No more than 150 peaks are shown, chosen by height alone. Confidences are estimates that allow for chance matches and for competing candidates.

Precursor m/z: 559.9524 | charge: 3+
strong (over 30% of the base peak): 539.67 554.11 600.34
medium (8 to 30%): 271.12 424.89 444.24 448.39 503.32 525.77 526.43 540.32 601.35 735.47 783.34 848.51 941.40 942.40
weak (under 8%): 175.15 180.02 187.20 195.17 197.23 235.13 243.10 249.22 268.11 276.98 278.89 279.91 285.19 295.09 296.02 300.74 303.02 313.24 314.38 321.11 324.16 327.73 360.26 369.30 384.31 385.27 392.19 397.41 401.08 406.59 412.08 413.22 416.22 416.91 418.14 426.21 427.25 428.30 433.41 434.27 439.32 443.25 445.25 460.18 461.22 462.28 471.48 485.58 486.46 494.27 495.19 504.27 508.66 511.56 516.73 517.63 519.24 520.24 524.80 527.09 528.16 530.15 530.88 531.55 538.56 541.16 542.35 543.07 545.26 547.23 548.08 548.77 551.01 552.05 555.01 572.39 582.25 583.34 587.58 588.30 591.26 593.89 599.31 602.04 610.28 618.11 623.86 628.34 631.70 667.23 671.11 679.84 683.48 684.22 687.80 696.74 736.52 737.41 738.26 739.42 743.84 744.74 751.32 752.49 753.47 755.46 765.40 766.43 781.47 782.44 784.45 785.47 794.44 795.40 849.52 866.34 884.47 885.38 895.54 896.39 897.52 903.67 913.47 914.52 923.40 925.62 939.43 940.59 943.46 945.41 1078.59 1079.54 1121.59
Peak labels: 600.34 y5 | 539.67 b9 2+ | 554.11 p-H2O 3+ | 941.40 b8 | 601.35 y5 isotope | 783.34 b6 | 448.39 y8 2+ | 503.32 y4 | 942.40 b8 isotope | 460.18 b3 | 784.45 b6 isotope | 794.44 y7 | 300.74 y5 2+ | 884.47 b7 | 313.24 b2 | 1078.59 b9 | 895.54 y8 | 683.48 y12 2+ | 416.22 y3 | 461.22 b3 isotope | 885.38 b7 isotope | 1079.54 b9 isotope | 795.40 y7 isotope | 504.27 y4 isotope | 896.39 y8 isotope
Top candidate: (+27.99)-QRFPPETGHPSLQR
Confidence in the match: 0.90
Modifications: formylation on the N-terminus
Molecular formula: C73H112N24O22
Calculated monoisotopic mass: 1676.8383 Da
Precursor mass error: -1.7 ppm
Backbone bonds with an ion: 8 of 13
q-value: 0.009
From protein: Isthmin-1 (Ism1, A2ATD1)
Residues: 74-87
Order not fixed by the main ion series: Q1-R2, P4-E6, L12-R14

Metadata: This one is from Mus musculus. Sample details: material: purified recombinant protein (ISM1-His); genotype: recombinant His-tagged Ism1; method: LC-MS, 6220 time-of-flight. Cleavage enzyme: trypsin. Fragmentation was carried out by CID. Fragment m/z values are accurate only to about 0.5.